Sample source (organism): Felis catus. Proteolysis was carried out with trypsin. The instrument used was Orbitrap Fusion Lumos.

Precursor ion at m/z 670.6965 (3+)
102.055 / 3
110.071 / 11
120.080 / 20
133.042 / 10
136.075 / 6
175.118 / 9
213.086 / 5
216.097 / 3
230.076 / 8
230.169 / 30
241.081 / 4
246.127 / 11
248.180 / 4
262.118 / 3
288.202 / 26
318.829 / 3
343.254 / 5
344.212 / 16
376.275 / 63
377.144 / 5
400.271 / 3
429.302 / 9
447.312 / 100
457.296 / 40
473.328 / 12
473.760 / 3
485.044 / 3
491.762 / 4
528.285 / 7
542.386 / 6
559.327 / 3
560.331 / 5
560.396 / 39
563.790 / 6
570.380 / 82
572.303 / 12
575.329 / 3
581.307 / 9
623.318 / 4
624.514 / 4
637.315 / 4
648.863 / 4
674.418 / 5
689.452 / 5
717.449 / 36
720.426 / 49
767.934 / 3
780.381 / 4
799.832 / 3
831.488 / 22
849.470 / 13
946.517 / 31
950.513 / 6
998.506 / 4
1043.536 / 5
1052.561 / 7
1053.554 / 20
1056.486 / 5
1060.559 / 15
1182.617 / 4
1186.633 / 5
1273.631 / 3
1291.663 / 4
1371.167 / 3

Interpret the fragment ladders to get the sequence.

The 3+ precursor at m/z 670.6965 corresponds to a neutral mass of 2009.068 Da.

We read the y series from the C-terminus, starting from water plus a proton (19.018):
y1 376.275: +357.257 = K(+229.16)
y2 447.312: +71.037 = A
y3 560.396: +113.084 = L/I
y4 720.426: +160.030 = C(+57.02)
y5 849.470: +129.044 = E
y6 950.513: +101.043 = T
Subtract the last y ion from the whole peptide (MH+): 1059.56 = a stretch of undetermined residues

b series, reading in from the N-terminus, initial value a proton (1.007):
b1 344.212: +343.205 = N with the terminal +229.16
b2 457.296: +113.084 = L/I
b3 570.380: +113.084 = L/I
b4 717.449: +147.069 = F
b5 831.488: +114.039 = N
b6 946.517: +115.029 = D
b7 1060.559: +114.042 = N

Assigned peptide (+229.16)-NLLFNDNTEC(+57.02)LAK(+229.16), theoretical mass 2009.066 Da. Note that the steps do not separate L from I.

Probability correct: 0.99
Peak annotations: 376.28 -> y1; 447.31 -> y2; 560.40 -> y3; 720.43 -> y4; 849.47 -> y5; 950.51 -> y6; 344.21 -> b1; 457.30 -> b2; 570.38 -> b3; 717.45 -> b4; 831.49 -> b5; 946.52 -> b6; 1060.56 -> b7; 1043.54 -> b7-NH3; 1273.63 -> b9-NH3; 429.30 -> a2; 542.39 -> a3; 689.45 -> a4; 216.10 -> int NT; 230.08 -> int ND; 262.12 -> int FN; 377.14 -> int FND; 102.06 -> imm E; 120.08 -> imm F; 133.04 -> imm C(cam); 230.17 -> tag ion